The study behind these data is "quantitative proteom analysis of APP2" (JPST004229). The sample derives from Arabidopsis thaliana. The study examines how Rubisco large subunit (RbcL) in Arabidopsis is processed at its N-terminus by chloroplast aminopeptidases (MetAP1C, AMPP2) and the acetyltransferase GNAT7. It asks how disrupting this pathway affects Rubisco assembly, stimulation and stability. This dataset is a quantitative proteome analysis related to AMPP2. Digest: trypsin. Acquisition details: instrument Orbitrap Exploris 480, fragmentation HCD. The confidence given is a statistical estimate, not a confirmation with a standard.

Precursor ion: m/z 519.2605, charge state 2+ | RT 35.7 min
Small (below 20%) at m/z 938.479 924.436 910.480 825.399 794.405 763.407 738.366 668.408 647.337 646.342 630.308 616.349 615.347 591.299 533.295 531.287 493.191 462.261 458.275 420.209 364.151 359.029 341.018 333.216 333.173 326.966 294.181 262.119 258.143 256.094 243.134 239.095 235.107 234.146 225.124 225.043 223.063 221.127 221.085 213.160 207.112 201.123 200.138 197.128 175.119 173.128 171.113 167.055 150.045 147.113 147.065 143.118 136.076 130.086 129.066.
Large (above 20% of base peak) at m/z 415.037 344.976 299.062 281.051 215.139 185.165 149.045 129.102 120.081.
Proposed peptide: IGTDIEDFK, tentative, 50%; or LGEESDIFK, speculative, 35%
The evidence is split between these peptides.
Precursor neutral mass: 1036.506 Da
Annotation (top candidate): y1 = 147.11 | y2 = 294.18 | y8 = 924.44 | b2 = 171.11 | y1-H2O = 129.10 | y1-NH3 = 130.09 | a2 = 143.12 | Imm-F = 120.08
Further peaks fit a co-eluting peptide: VLSFEEVSK (2+), giving b2 = 213.16 | y2 = 234.15 | y5 = 591.30 | y6 = 738.37 | y7 = 825.40 | y8 = 938.48